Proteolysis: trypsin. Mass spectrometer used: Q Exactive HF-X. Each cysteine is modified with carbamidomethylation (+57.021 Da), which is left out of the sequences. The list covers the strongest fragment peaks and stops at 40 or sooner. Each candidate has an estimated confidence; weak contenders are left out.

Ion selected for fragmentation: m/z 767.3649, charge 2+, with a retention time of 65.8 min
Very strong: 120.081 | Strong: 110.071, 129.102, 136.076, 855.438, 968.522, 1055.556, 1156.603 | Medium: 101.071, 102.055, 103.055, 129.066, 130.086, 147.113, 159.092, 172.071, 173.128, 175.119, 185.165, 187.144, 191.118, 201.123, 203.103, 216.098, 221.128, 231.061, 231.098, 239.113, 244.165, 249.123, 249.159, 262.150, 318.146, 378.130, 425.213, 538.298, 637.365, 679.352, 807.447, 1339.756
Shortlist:
1) DDFTSLSMVLYSR (99%)
Modified residues: none | Chemical formula: C67H104N16O23S | Monoisotopic mass: 1532.7181 Da | Error: -1.9 ppm | Bonds covered: 10 of 12 | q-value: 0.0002 | Observed mass: 1532.715 Da | Order taken from the database: S7-M8
Peak labels: imm. F (120.081), y7 (855.438), imm. Y (136.076), y9 (1055.556), y10 (1156.603), y8 (968.522), y4 (538.298), y1 (175.119), y3 (425.213), y5 (637.365), b2 (231.061), internal SL-CO (173.128), internal FT (249.123), y2 (262.150), b3 (378.130), internal SL (201.123), internal FT-CO (221.128), internal SMV (318.146)